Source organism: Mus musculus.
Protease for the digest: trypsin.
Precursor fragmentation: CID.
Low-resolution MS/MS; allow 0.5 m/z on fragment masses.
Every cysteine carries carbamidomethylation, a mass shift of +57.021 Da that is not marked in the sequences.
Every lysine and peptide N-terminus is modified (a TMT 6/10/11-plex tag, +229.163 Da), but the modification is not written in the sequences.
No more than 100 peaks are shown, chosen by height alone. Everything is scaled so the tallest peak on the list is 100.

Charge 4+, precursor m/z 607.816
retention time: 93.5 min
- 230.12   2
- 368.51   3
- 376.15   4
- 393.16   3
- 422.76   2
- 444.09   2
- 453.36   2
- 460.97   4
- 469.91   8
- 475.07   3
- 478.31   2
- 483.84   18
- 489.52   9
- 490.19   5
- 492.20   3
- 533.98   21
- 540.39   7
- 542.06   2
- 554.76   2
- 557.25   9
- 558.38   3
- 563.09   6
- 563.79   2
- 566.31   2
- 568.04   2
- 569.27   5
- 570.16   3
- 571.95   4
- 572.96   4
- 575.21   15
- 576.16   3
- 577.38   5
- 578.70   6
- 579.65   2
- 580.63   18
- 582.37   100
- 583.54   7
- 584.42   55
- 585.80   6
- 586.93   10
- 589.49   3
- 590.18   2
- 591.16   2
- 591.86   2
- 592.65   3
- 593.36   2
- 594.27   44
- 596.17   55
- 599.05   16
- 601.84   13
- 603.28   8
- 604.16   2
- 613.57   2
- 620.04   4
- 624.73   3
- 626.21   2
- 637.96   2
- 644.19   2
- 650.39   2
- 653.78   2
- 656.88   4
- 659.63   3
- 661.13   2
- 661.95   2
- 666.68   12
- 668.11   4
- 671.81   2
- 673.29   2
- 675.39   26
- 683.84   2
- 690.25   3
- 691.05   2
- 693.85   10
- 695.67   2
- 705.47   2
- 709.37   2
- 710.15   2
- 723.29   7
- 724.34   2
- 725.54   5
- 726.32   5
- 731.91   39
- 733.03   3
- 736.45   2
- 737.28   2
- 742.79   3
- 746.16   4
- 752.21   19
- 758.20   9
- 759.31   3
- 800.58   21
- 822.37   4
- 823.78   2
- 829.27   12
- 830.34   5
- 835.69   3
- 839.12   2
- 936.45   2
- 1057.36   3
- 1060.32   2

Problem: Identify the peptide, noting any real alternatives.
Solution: DVLSNAHIQNELEREFER
Probability correct: 99%
Could also be: none

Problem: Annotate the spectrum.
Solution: 489.52 = y7++; 675.39 = y10++; 731.91 = y11++; 800.58 = y12++; 533.98 = y12+++; 444.09 = b2; 557.25 = b3; 644.19 = b4; 758.20 = b5; 829.27 = b6; 483.84 = b7++; 752.21 = b17+++; 666.68 = y10-NH3++ or y10-H2O++; 603.28 = parent-H2O++++; 558.38 = b3 isotope; 759.31 = b5 isotope; 830.34 = b6 isotope